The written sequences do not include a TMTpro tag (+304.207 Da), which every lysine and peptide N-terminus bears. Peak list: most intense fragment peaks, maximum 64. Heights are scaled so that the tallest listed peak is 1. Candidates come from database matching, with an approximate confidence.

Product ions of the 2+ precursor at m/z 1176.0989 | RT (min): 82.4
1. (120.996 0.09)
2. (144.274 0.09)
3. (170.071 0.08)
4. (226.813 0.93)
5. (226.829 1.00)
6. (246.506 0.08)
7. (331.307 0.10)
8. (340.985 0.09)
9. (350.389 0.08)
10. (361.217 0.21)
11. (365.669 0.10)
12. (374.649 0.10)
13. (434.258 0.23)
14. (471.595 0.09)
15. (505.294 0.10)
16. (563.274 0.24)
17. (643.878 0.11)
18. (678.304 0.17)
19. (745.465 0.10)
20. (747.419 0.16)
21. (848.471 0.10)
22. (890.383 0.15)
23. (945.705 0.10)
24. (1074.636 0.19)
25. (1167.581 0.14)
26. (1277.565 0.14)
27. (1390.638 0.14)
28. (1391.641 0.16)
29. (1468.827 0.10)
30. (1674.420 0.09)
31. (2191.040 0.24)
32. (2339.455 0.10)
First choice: EALETILSATQPDDSDSVR 99%
Modified residues: only the fixed ones
Precursor error: +0.3 ppm
Intensity explained: 37%
Source protein: ATP-dependent RNA helicase (deaD, Q6MN50)
Residues: 206-224
Organism: Bdellovibrio bacteriovorus
Precursor neutral mass: 2350.183 Da
Stretches of unproven order: L3-E4, S8-Q11, P12-D13, S15-D16, S17-R19
Fragment matches:
1. (120.996 0.09) = ?
2. (144.274 0.09) = ?
3. (170.071 0.08) = ?
4. (226.813 0.93) = ?
5. (226.829 1.00) = ?
6. (246.506 0.08) = ?
7. (331.307 0.10) = ?
8. (340.985 0.09) = ?
9. (350.389 0.08) = ?
10. (361.217 0.21) = y(3)
11. (365.669 0.10) = ?
12. (374.649 0.10) = ?
13. (434.258 0.23) = b(1)
14. (471.595 0.09) = ?
15. (505.294 0.10) = b(2)
16. (563.274 0.24) = y(5)
17. (643.878 0.11) = ?
18. (678.304 0.17) = y(6)
19. (745.465 0.10) = ?
20. (747.419 0.16) = b(4)
21. (848.471 0.10) = b(5)
22. (890.383 0.15) = y(8)
23. (945.705 0.10) = ?
24. (1074.636 0.19) = b(7)
25. (1167.581 0.14) = p-NH3^2+
26. (1277.565 0.14) = y(12)
27. (1390.638 0.14) = y(13)
28. (1391.641 0.16) = y(13) 13C
29. (1468.827 0.10) = ?
30. (1674.420 0.09) = ?
31. (2191.040 0.24) = ?
32. (2339.455 0.10) = ?

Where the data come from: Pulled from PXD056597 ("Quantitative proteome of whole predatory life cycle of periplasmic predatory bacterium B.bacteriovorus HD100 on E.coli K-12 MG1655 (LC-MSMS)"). Sampled organism(s): Bdellovibrio bacteriovorus HD100. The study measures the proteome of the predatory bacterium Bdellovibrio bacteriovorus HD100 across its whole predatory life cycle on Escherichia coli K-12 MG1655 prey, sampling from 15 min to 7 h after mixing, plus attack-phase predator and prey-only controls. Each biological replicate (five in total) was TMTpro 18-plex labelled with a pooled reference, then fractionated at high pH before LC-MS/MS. Conditions of this sample: strain: HD100 and K-12 MG1655; material: cell pellet; genotype: wild type; medium: Ca/HEPES buffer. The sample was digested using trypsin. Instrument = Orbitrap Fusion Lumos.